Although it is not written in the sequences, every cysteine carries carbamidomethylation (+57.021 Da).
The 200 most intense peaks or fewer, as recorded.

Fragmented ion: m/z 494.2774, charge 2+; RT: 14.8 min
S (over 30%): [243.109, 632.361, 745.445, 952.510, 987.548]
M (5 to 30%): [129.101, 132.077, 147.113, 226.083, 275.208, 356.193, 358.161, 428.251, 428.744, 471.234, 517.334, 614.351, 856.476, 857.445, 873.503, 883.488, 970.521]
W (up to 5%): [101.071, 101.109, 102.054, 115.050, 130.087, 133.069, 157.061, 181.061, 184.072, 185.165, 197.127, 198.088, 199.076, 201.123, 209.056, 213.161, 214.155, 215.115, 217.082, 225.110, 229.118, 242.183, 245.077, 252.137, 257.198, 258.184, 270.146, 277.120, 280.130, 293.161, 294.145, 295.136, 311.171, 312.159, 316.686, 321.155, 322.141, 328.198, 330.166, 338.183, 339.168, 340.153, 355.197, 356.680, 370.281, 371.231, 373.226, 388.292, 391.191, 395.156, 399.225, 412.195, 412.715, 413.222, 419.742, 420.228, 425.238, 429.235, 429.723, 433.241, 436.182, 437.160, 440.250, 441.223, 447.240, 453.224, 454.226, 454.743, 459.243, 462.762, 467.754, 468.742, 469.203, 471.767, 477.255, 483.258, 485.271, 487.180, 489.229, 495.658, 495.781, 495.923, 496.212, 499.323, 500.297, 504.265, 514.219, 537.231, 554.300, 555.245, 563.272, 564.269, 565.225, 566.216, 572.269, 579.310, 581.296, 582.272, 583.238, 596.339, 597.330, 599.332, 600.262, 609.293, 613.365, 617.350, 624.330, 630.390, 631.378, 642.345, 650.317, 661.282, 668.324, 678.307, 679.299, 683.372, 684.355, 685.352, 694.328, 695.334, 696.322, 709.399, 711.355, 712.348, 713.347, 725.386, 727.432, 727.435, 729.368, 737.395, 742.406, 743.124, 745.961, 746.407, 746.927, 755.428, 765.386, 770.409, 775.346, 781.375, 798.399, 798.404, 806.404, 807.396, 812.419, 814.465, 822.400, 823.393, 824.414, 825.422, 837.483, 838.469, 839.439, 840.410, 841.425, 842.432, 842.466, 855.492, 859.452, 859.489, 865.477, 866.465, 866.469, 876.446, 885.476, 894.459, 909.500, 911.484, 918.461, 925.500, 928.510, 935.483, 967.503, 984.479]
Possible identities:
1) NQIDEIKK (99%)
Chemical formula: C42H74N12O15; Monoisotopic mass: 986.5397 Da; Mass error: +0.6 ppm; Intensity explained: 65%; Backbone bonds with an ion: 7 of 7; Precursor neutral mass: 986.540 Da
Peak assignments:
Imm-Q 101.071
Imm-E 102.054
y1-H2O 129.101
y1-NH3 130.087
y1 147.113
internal ID-CO 201.123
a2 215.115
internal DE-CO 217.082
b2-NH3 226.083
internal ID 229.118
b2 243.109
internal DE 245.077
y2-H2O 257.198
y2-NH3 258.184
y2 275.208
y5^2+ 316.686
a3 328.198
b3-H2O 338.183
b3-NH3 339.168
internal IDE-H2O 340.153
b3 356.193
internal IDE 358.161
y3-H2O 370.281
internal EIK 371.231
y6^2+ 373.226
y3 388.292
b7-NH3^2+ 412.715
y7-H2O^2+ 428.251
y7-NH3^2+ 428.744
parent-H2O^2+ 485.271
y4-H2O 499.323
y4 517.334
a5 572.269
b5-NH3 583.238
b5 600.262
y5-H2O 614.351
y5 632.361
a6 685.352
b6-H2O 695.334
b6-NH3 696.322
b6 713.347
y6-H2O 727.432
y6 745.445
b7-NH3 824.414
b7-NH3 13C 825.422
y7-H2O 855.492
y7-NH3 856.476
y7 873.503
parent 987.548

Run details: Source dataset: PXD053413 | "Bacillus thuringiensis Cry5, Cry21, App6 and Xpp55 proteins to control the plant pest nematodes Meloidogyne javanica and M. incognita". In terms of species, the sample is from Bacillus thuringiensis. The study tested the toxicity of Bacillus thuringiensis crystal proteins (Cry5, Cry21, App6, Xpp55) against the root-knot nematodes Meloidogyne javanica and M. incognita, in vitro and in planta with wild Bt strains. A single proteomic run was acquired, probably to identify the crystal proteins of a Bt strain. Proteins were proteolysed with trypsin. Instrument = TripleTOF 6600.